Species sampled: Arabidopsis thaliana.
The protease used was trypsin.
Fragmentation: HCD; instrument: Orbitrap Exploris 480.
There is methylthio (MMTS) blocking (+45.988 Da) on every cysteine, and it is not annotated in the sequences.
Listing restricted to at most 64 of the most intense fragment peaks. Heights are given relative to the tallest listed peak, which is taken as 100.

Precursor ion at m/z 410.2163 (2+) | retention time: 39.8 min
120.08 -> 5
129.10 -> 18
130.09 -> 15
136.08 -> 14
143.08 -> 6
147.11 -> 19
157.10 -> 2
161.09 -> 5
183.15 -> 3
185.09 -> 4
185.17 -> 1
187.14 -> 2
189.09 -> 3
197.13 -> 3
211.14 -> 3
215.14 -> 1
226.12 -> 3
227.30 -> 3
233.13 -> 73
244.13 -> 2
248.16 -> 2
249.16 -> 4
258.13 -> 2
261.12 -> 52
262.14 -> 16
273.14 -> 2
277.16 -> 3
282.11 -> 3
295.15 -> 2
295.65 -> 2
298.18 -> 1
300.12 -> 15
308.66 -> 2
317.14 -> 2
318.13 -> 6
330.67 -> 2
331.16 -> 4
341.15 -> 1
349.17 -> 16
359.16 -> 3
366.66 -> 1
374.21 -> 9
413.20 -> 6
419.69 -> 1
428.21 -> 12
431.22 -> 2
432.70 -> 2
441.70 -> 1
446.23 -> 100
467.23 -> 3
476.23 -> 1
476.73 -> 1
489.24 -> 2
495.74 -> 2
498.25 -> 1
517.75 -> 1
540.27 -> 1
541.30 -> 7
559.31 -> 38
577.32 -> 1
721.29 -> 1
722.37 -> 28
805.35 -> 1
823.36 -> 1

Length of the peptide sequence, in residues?
Residue count: 7.

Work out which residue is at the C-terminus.
K, lysine.

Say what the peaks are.
m/z 147.11: y1
m/z 262.14: y2
m/z 349.17: y3
m/z 446.23: y4
m/z 559.31: y5
m/z 722.37: y6
m/z 261.12: b2
m/z 374.21: b3
m/z 129.10: y1-18
m/z 130.09: y1-17
m/z 244.13: y2-18
m/z 331.16: y3-18
m/z 428.21: y4-18
m/z 541.30: y5-18
m/z 233.13: a2
m/z 157.10: internal PS-28
m/z 183.15: internal LP-28
m/z 185.09: internal PS
m/z 211.14: internal LP
m/z 249.16: internal YL-28
m/z 277.16: internal YL
m/z 282.11: internal PSD-18
m/z 298.18: internal LPS
m/z 300.12: internal PSD
m/z 413.20: internal LPSD
m/z 136.08: immonium Y

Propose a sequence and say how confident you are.
1) PYLPSDK | 99%

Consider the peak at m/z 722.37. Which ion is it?
m/z 722.37 = y6; the last 6 residues (YLPSDK), charge 1+.